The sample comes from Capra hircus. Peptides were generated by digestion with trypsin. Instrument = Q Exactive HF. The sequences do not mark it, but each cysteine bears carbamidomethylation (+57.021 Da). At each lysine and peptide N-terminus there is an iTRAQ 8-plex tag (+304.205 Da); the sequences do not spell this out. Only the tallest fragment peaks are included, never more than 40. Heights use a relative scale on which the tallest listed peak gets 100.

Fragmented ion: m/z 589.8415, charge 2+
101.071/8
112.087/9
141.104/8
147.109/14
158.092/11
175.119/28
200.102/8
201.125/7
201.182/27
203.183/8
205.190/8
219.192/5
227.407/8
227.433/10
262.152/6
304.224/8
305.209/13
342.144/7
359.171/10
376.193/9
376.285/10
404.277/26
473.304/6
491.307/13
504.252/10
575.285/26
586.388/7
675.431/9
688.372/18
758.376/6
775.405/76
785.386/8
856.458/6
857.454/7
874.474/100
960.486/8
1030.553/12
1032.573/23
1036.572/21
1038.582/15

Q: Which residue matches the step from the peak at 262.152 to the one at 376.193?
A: It works out to 114.041, which fits asparagine (N) (residue mass 114.043).

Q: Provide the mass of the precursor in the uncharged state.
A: 1177.668 Da = 2 × (m/z − 1.00728).

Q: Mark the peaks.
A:
175.119,y1
262.152,y2
376.193,y3
504.252,y4
575.285,y5
688.372,y6
775.405,y7
404.277,b1
491.307,b2
675.431,b4
158.092,y1-NH3
359.171,y3-NH3
758.376,y7-NH3
473.304,b2-H2O
586.388,b3-H2O
376.285,a1
200.102,internal-AQ
201.125,internal-SL
101.071,imm. Q
112.087,imm. R-NH3

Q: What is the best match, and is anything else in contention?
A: VSLAQNSR (prob. 99%)

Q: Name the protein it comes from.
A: Semaphorin-7A (SEMA7A, A0A452G0Z2), residues 552 to 559; the same sequence is also encoded elsewhere (other genes: 3).